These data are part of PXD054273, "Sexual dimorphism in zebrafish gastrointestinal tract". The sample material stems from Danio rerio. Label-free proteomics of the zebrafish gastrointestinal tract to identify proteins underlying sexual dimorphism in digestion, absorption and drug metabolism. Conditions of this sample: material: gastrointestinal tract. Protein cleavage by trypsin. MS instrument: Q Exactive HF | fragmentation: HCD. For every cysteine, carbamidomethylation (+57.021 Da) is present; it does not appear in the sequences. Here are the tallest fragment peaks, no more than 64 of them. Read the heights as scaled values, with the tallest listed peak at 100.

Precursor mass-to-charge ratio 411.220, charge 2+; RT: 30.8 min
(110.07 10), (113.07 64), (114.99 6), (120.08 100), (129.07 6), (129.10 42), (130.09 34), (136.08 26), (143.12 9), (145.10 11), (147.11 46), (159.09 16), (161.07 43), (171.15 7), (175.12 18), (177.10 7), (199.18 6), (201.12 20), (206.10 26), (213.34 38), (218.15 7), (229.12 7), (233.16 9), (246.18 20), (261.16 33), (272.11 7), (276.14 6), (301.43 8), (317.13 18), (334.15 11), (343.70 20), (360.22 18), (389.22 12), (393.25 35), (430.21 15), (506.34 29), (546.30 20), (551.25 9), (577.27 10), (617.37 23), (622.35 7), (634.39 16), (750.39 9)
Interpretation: AGFWVNK, firm
Formula: C40H56N10O9; Monoisotopic mass: 820.4232 Da; Share of listed intensity explained: 37%; Cleavages seen: 6 of 6; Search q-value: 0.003; Organism: Danio rerio; Precursor neutral mass: 820.425 Da; Specificity: one end was not made by the enzyme; Stretches of unproven order: none
Annotated peaks: 120.08 is imm F, 129.07 is b2, 129.10 is y1-18, 130.09 is y1-17, 147.11 is y1, 159.09 is imm W, 261.16 is y2, 276.14 is b3, 360.22 is y3, 546.30 is y4, 750.39 is y6